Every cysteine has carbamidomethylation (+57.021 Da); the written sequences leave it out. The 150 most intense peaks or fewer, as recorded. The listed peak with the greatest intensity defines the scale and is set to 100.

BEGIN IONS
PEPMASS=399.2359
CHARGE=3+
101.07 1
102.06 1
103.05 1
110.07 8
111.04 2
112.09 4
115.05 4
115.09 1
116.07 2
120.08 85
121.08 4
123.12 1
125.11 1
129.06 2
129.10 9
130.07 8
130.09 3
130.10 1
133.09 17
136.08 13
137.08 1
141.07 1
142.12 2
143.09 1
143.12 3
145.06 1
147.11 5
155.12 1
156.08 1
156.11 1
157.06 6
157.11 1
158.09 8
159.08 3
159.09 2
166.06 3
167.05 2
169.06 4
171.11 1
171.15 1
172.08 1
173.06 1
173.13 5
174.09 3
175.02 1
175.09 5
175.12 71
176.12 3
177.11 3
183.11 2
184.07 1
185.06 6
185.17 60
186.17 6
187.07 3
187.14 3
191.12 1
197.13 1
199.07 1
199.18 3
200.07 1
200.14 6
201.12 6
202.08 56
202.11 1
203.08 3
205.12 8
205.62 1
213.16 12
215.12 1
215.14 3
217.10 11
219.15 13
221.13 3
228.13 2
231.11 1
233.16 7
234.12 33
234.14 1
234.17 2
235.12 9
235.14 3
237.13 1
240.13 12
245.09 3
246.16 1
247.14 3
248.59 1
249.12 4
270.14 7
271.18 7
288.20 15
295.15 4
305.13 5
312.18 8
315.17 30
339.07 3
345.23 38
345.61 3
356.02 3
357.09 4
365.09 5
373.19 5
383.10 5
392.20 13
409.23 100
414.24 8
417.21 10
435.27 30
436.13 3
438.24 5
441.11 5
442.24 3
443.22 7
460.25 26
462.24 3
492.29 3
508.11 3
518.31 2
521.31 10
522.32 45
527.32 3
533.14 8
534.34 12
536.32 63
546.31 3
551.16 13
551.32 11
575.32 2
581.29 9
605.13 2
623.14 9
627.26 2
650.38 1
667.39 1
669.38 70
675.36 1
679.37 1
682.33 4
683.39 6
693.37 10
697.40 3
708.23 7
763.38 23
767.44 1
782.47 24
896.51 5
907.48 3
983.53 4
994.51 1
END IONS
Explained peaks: 409.23: y3 | 120.08: imm. F | 175.12: y1 | 669.38: y5 | 185.17: a2 | 202.08: internal-SN | 522.32: y4 | 315.17: internal-ISN | 782.47: y6 | 392.20: y3-NH3 | 213.16: b2 | 235.12: internal-PH | 205.12: y3^2+ | 158.09: y1-NH3 | 414.24: b4 | 312.18: y2 | 110.07: imm. H | 201.12: internal-IS | 200.14: internal-NL-CO | 186.17: a2 13C | 173.13: internal-IS-CO | 896.51: y7 | 295.15: y2-NH3 | 121.08: imm. F 13C | 112.09: imm. R-NH3 | 983.53: y8 | 203.08: internal-SN 13C | 527.32: b5 | 174.09: internal-SN-CO | 462.24: internal-SNLF | 176.12: y1 13C | 228.13: internal-NL | 183.11: internal-IS-H2O | 157.11: y1-H2O | 184.07: internal-SN-H2O | 205.62: y3^2+ 13C
Suggested sequence: VISNLFLPHR
Confidence: very strong
Competing matches: n/a
Chemical formula: C56H90N16O13
Error: -1.2 ppm
Explained intensity: 52%
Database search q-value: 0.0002
From protein: NOT1 (Tb10.70.6450, Q38C90)
Species: Trypanosoma brucei
Observed mass: 1194.686 Da
Order not shown by the fragments: V1-I2

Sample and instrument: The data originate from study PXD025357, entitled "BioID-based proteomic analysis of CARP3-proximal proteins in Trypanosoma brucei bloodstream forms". The sample was obtained from Trypanosoma brucei. Sample conditions: material: cells; time: bloodstream form. Digestion enzyme: trypsin. Acquisition instrument: Q Exactive. Fragment peaks have been charge-reduced to 1+ wherever their charge could be determined.